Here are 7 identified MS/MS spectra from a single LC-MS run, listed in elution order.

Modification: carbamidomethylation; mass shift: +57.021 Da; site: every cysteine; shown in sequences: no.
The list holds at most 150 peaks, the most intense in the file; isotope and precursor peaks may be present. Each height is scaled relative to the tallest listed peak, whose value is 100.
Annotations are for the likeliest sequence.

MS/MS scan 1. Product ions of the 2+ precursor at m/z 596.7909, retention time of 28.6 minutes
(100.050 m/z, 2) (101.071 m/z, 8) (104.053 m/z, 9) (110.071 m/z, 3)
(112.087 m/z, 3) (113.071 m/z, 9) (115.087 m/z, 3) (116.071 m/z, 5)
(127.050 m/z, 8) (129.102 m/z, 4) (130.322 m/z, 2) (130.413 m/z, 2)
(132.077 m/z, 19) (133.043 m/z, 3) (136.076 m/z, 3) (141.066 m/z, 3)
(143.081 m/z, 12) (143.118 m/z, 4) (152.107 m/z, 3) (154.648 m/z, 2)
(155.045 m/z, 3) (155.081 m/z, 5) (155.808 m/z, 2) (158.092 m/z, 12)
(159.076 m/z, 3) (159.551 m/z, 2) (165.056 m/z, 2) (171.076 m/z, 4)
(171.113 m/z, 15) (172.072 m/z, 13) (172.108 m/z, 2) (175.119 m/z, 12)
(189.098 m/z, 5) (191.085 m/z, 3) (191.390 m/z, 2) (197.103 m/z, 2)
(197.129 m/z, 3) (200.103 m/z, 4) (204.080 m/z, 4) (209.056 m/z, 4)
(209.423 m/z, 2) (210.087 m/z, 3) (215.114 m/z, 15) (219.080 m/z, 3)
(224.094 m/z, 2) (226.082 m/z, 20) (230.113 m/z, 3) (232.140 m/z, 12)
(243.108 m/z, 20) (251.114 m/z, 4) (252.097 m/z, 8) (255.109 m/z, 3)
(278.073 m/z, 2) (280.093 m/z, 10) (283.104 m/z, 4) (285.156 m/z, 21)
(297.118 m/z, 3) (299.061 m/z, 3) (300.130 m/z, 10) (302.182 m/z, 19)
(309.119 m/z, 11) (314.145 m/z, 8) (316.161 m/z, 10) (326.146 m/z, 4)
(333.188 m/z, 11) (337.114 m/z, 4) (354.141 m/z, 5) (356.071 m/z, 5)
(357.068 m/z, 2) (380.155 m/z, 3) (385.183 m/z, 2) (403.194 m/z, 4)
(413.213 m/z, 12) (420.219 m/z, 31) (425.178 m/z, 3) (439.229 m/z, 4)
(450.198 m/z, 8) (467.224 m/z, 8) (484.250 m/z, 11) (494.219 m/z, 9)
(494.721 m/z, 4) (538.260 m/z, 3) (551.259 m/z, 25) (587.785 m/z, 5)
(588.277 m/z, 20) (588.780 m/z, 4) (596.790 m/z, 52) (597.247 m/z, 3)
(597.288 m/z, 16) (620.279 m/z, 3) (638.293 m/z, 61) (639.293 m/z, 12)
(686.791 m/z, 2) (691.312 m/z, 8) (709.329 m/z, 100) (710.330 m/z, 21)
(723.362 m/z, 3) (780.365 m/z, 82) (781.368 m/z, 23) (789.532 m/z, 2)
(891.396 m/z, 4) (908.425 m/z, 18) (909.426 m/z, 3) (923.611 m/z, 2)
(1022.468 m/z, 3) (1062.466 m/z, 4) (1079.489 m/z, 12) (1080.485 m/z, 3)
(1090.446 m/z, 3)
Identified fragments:
175.119	y1 +R
232.140	y2 +G
333.188	y3 +T
420.219	y4 +S
551.259	y5 +M
638.293	y6 +S
709.329	y7 +A
780.365	y8 +A
908.425	y9 +Q
1022.468	y10 +N
1079.489	y11 +G
171.113	b2 +LG
285.156	b3 +N
413.213	b4 +Q
484.250	b5 +A
158.092	y1-NH3
215.114	y2-NH3
316.161	y3-NH3
403.194	y4-NH3
620.279	y6-H2O
691.312	y7-H2O
891.396	y9-NH3
1062.466	y11-NH3
467.224	b5-NH3
538.260	b6-NH3
143.118	a2
587.785	p-H2O²⁺
588.277	p-NH3²⁺
596.790	p²⁺
115.087	int AA-CO
141.066	int AS-H2O
143.081	int AA
159.076	int AS
172.072	int GN
172.108	int QA-CO
191.085	int SM-CO
200.103	int QA
219.080	int SM
230.113	int AAS
243.108	int NQ
300.130	int GNQ
314.145	int NQA
385.183	int NQAA
101.071	imm. Q
104.053	imm. M
112.087	imm. R-NH3
588.780	p-NH3²⁺ isotope
597.288	p²⁺ isotope
639.293	y6 isotope
710.330	y7 isotope
781.368	y8 isotope
909.426	y9 isotope
1080.485	y11 isotope
Suggested sequence: LGNQAASMSTGR, confident

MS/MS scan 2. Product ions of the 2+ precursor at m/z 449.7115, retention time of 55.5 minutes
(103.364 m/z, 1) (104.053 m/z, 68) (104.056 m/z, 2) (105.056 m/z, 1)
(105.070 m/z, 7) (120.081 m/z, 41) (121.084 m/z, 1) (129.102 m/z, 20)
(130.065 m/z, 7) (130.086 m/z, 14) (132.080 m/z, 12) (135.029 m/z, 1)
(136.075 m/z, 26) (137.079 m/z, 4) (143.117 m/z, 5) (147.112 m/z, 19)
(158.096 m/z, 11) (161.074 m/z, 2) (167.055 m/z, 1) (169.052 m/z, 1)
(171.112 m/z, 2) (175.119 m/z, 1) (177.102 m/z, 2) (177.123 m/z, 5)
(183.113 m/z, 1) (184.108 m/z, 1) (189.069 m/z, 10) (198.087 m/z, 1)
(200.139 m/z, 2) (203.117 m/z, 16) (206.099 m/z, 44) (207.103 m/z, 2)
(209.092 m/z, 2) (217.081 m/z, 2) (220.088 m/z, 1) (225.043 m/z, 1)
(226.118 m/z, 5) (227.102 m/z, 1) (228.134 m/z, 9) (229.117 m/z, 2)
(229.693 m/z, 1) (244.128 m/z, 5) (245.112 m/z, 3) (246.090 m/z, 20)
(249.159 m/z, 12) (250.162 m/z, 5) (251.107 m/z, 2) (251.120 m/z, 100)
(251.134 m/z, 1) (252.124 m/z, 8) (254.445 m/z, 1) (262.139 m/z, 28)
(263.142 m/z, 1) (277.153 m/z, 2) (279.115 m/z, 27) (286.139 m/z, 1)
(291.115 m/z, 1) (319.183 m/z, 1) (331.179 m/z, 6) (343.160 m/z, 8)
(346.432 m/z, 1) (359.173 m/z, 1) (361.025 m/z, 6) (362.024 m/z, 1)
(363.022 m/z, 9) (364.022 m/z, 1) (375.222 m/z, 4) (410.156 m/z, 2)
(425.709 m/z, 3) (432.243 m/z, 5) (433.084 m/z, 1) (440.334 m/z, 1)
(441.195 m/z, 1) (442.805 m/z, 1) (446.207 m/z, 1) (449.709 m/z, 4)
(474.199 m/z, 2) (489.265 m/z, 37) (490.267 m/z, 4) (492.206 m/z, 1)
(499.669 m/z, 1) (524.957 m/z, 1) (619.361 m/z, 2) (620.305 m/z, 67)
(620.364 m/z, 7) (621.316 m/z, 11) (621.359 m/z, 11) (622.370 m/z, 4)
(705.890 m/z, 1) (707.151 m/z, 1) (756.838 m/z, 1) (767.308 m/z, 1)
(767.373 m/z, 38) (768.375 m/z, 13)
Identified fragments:
147.112	y1 +K
262.139	y2 +D
375.222	y3 +L
432.243	y4 +G
489.265	y5 +G
620.305	y6 +M
767.373	y7 +F
279.115	b2 +MF
410.156	b3 +M
129.102	y1-H2O
130.086	y1-NH3
244.128	y2-H2O
245.112	y2-NH3
251.120	a2
441.195	p-NH3²⁺
449.709	p²⁺
143.117	int GL-CO
161.074	int MG-CO
171.112	int GL
189.069	int MG
228.134	int GGL
229.117	int LD
246.090	int MGG
286.139	int GLD
343.160	int GGLD
359.173	int MGGL
104.053	imm. M
120.081	imm. F
105.056	imm. M isotope
121.084	imm. F isotope
252.124	a2 isotope
263.142	y2 isotope
490.267	y5 isotope
768.375	y7 isotope
Suggested sequence: MFMGGLDK, confident

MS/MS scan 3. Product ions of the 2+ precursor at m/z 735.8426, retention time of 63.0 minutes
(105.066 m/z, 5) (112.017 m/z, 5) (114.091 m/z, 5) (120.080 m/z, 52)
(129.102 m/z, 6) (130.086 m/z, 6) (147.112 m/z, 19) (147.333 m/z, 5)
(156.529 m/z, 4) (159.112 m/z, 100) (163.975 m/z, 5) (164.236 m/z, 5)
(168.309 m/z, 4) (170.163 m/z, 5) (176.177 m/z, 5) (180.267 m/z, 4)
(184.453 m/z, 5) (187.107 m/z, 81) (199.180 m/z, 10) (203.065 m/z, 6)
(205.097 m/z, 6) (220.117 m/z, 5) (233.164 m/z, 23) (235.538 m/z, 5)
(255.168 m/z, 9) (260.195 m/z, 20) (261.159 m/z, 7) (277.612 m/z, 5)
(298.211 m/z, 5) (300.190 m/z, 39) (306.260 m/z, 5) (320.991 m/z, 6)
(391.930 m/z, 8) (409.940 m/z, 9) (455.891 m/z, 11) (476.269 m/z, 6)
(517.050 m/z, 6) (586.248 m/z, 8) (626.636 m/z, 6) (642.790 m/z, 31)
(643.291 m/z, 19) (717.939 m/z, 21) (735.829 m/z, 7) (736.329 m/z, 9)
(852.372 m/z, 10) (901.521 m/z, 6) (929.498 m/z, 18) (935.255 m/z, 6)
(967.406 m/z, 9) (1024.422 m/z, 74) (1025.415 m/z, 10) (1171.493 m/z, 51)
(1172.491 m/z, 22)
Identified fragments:
147.112	y1 +K
260.195	y2 +I
476.269	y4 +TD
852.372	y7 +SCE
967.406	y8 +D
1024.422	y9 +G
1171.493	y10 +F
586.248	y10²⁺
642.790	y11²⁺ +I
187.107	b2 +SV
300.190	b3 +I
129.102	y1-H2O
130.086	y1-NH3
159.112	a2
203.065	int DS
205.097	int FG
233.164	int IF-CO
261.159	int IF
120.080	imm. F
643.291	y11²⁺ isotope
1172.491	y10 isotope
Suggested sequence: SVIFGDSCETDIK, confident

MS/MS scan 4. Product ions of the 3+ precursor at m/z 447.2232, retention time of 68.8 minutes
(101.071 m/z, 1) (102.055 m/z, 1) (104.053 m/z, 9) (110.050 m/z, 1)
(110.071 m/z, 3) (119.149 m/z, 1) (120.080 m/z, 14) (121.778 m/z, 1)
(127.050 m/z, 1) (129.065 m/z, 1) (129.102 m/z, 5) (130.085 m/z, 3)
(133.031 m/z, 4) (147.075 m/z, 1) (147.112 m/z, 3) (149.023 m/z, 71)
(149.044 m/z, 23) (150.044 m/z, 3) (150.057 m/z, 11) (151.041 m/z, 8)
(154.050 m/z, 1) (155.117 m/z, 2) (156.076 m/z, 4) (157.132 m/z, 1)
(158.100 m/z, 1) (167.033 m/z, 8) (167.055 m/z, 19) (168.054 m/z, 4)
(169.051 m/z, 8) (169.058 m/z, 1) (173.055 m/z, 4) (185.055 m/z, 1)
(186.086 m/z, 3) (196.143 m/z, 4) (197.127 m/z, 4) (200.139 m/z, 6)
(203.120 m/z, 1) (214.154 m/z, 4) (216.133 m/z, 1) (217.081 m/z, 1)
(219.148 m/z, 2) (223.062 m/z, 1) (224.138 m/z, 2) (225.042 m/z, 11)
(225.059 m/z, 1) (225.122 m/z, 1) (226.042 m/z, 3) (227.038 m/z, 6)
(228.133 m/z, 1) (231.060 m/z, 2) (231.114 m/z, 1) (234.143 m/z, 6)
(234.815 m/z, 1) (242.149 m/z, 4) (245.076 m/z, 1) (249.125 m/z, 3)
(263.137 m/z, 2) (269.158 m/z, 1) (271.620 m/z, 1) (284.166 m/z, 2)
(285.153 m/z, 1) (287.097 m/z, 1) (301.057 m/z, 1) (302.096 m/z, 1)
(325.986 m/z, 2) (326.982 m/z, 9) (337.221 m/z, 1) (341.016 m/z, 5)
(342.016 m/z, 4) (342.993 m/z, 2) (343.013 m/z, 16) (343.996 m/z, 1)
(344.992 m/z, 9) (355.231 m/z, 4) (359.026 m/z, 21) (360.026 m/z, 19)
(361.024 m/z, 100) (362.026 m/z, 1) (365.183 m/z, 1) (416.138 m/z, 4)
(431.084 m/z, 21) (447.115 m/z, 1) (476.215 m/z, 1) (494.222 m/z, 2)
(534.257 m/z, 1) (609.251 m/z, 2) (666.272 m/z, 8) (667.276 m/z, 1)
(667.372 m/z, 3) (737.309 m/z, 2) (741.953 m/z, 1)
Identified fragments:
147.112	y1 +K
234.143	y2 +S
365.183	y3 +M
494.222	y4 +E
609.251	y5 +D
666.272	y6 +G
737.309	y7 +A
242.149	b2 +QL
355.231	b3 +L
129.102	y1-H2O
130.085	y1-NH3
216.133	y2-H2O
476.215	y4-H2O
224.138	b2-H2O
225.122	b2-NH3
337.221	b3-H2O
101.071	a1
214.154	a2
102.055	imm. E
104.053	imm. M
120.080	imm. F
667.276	y6 isotope
Suggested sequence: QLLFTAGDEMSK, fairly confident

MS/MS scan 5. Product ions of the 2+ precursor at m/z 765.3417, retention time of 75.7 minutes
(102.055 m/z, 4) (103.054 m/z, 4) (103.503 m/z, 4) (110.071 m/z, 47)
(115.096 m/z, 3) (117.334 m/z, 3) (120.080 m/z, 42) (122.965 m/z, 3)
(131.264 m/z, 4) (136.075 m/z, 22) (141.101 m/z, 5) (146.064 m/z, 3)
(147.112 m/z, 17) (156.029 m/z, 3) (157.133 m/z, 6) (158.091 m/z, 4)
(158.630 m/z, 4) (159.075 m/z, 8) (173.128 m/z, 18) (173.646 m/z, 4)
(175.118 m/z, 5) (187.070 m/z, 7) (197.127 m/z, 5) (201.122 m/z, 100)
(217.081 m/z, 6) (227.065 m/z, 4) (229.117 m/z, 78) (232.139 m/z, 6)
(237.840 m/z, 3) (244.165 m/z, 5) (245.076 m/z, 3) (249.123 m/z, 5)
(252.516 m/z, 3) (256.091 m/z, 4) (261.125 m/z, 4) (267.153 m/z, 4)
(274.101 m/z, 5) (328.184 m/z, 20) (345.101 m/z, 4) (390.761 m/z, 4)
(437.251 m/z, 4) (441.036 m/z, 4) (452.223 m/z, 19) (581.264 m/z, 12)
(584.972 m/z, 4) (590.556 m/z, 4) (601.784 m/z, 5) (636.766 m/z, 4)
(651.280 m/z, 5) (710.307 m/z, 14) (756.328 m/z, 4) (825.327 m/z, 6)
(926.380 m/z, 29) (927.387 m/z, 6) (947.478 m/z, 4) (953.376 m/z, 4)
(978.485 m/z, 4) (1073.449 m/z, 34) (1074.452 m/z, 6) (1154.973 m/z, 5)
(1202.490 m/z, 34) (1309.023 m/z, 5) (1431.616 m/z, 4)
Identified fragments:
175.118	y1 +R
232.139	y2 +G
452.223	y4 +GY
581.264	y5 +E
710.307	y6 +E
825.327	y7 +D
926.380	y8 +T
1073.449	y9 +F
1202.490	y10 +E
651.280	y11²⁺ +V
229.117	b2 +DL
328.184	b3 +V
158.091	y1-NH3
201.122	a2
756.328	p-H2O²⁺
159.075	int EG-CO
187.070	int EG
217.081	int TD
227.065	int DE-H2O
245.076	int DE
249.123	int FT
102.055	imm. E
120.080	imm. F
136.075	imm. Y
927.387	y8 isotope
1074.452	y9 isotope
Suggested sequence: DLVEFTDEEGYGR, confident

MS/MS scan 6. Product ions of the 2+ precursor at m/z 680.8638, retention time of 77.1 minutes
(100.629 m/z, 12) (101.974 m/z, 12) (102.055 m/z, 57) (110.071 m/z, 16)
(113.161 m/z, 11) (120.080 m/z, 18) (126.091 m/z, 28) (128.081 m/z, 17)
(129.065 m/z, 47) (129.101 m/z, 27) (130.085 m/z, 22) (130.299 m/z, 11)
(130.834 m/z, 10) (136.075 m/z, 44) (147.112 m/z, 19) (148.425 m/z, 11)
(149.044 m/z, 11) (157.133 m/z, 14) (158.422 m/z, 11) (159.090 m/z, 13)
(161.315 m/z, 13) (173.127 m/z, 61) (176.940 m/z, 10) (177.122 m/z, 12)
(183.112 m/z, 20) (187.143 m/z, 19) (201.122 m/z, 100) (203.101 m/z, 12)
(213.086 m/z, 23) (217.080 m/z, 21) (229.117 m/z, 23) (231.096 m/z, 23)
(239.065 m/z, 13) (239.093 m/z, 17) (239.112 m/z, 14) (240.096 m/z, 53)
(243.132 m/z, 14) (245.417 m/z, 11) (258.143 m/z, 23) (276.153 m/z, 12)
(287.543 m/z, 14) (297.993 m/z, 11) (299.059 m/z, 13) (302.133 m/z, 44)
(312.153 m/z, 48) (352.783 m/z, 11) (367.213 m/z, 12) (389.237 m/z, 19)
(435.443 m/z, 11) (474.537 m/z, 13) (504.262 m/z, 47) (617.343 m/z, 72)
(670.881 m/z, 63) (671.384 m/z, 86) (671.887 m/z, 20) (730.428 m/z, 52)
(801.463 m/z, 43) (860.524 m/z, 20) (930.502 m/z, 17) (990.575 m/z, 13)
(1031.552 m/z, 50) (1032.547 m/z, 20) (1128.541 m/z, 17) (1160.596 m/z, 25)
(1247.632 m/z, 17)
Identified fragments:
147.112	y1 +K
276.153	y2 +E
389.237	y3 +L
504.262	y4 +D
617.343	y5 +I
730.428	y6 +I
801.463	y7 +A
930.502	y8 +E
1031.552	y9 +T
1160.596	y10 +E
1247.632	y11 +S
201.122	b2 +LS
129.101	y1-H2O
130.085	y1-NH3
258.143	y2-H2O
183.112	b2-H2O
312.153	b3-H2O
173.127	a2
302.133	int TEA
102.055	imm. E
1032.547	y9 isotope
Suggested sequence: LSETEAIIDLEK, confident

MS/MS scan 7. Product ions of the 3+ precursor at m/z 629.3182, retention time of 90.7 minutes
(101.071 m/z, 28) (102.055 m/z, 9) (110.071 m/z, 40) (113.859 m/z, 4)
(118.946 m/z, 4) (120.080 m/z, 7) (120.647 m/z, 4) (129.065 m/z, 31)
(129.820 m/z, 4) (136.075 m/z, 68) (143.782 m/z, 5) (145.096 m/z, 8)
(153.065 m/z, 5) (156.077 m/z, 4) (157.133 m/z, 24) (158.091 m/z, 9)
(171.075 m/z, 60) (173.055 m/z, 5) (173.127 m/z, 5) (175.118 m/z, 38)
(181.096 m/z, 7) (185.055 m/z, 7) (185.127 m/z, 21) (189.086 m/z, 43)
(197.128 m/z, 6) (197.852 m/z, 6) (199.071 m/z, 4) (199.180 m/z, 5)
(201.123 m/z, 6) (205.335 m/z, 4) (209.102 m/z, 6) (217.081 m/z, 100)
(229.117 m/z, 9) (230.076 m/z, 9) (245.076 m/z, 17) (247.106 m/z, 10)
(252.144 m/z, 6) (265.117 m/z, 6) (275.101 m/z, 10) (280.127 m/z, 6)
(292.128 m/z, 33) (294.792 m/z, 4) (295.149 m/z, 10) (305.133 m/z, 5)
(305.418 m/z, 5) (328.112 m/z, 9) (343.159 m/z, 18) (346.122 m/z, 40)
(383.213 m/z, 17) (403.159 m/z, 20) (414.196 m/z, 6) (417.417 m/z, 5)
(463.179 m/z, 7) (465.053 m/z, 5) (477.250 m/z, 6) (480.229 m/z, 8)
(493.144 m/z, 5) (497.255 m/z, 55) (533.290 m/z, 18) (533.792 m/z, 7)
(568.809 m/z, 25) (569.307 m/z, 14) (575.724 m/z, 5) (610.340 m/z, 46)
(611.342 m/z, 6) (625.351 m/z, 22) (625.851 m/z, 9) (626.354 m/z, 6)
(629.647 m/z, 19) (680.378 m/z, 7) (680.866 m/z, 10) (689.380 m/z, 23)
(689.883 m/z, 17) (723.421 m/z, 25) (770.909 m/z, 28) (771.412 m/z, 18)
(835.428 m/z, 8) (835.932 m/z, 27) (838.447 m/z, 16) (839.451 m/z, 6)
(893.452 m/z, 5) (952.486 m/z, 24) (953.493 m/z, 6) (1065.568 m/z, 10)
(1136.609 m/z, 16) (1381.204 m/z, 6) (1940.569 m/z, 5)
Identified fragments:
175.118	y1 +R
383.213	y3 +AH
497.255	y4 +N
610.340	y5 +I
723.421	y6 +L
838.447	y7 +D
952.486	y8 +N
1065.568	y9 +L
533.290	y9²⁺
1136.609	y10 +A
568.809	y10²⁺
625.351	y11²⁺ +L
689.380	y12²⁺ +Q
770.909	y13²⁺ +Y
835.428	y14²⁺ +E
217.081	b2 +TD
346.122	b3 +E
158.091	y1-NH3
295.149	y2-NH3
480.229	y4-NH3
680.378	y12-H2O²⁺
680.866	y12-NH3²⁺
199.071	b2-H2O
328.112	b3-H2O
189.086	a2
157.133	int LA-CO
185.127	int LA
201.123	int DL-CO
209.102	int AH
229.117	int DL
230.076	int ND
245.076	int DE
292.128	int YQ
343.159	int LND
414.196	int ALND
101.071	imm. Q
102.055	imm. E
110.071	imm. H
136.075	imm. Y
533.792	y9²⁺ isotope
569.307	y10²⁺ isotope
611.342	y5 isotope
625.851	y11²⁺ isotope
626.354	y11²⁺ 2nd isotope
689.883	y12²⁺ isotope
771.412	y13²⁺ isotope
839.451	y7 isotope
953.493	y8 isotope
Suggested sequence: TDEYQLALNDLINAHR, confident

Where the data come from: The sample was taken from Brugia malayi. Sample details: material: whole worms; time: adult female; treatment: PNGase F deglycosylation in 18O water; extract: total tryptic peptides (no enrichment). Digestion protease: trypsin. Instrument used: Q Exactive. Fragmentation used: HCD.